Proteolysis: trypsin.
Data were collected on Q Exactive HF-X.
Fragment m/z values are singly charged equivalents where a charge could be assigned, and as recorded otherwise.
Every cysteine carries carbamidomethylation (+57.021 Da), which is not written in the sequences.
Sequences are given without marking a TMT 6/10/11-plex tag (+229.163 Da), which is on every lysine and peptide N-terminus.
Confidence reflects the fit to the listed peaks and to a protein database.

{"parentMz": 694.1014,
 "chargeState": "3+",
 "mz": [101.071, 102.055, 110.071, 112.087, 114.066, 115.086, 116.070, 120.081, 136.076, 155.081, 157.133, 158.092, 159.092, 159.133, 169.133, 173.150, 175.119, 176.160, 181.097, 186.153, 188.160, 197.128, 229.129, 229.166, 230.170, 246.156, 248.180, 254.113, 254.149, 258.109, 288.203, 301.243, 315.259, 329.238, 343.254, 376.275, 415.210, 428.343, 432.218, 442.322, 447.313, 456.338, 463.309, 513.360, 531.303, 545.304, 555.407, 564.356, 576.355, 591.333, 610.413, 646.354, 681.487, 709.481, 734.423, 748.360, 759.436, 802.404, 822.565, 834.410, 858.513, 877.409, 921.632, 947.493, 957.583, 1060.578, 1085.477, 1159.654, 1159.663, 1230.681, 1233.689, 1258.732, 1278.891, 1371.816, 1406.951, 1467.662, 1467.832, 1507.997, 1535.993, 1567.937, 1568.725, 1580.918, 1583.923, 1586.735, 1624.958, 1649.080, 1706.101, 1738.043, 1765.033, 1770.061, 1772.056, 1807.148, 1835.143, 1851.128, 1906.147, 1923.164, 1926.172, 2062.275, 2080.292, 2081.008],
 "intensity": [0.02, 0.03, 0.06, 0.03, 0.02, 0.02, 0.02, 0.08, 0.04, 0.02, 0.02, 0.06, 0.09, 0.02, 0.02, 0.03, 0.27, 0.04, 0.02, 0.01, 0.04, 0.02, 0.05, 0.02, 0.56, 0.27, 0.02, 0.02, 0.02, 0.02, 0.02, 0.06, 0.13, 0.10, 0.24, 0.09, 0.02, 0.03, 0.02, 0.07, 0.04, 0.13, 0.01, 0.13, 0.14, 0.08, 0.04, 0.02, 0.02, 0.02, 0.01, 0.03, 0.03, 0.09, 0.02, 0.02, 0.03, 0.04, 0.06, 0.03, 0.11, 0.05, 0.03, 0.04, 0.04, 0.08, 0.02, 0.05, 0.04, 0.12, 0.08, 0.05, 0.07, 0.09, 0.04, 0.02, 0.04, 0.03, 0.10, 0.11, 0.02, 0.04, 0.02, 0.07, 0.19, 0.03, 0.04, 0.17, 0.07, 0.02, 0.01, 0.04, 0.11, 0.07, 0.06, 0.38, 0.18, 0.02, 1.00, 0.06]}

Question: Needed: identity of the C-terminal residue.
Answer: R, that is, arginine.

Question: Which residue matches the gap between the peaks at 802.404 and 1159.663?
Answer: The step is 357.259; lysine (K) with a TMT 6/10/11-plex tag has residue mass 357.258 and matches it.

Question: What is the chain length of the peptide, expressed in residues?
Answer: It contains 15 residues.

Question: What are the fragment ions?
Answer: 101.071 = imm Q; 102.055 = imm E; 112.087 = imm R-NH3; 158.092 = y(1)-NH3; 175.119 = y(1); 229.129 = y(2)-NH3; 230.170 = intact tag; 246.156 = y(2); 254.149 = int GPV; 258.109 = int GEA; 315.259 = a(1); 343.254 = b(1); 428.343 = a(2); 432.218 = y(4); 456.338 = b(2); 513.360 = b(3); 545.304 = y(5); 610.413 = b(4); 681.487 = a(5); 709.481 = b(5); 802.404 = y(7); 822.565 = b(6); 921.632 = b(7); 1159.663 = y(8); 1258.732 = y(9); 1278.891 = b(8); 1371.816 = y(10); 1406.951 = b(9); 1507.997 = a(10); 1535.993 = b(10); 1567.937 = y(12); 1624.958 = y(13); 1649.080 = b(11); 1706.101 = b(12); 1738.043 = y(14); 1807.148 = a(13); 1835.143 = b(13); 2080.292 = precursor

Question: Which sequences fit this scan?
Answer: LLGPVLVKQELGEAR (0.99)

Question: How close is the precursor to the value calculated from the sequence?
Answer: The theoretical value, m/z 694.1013, yields a relative error of +0.1 ppm.

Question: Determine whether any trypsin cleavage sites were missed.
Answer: The number of missed sites is 1: after K8.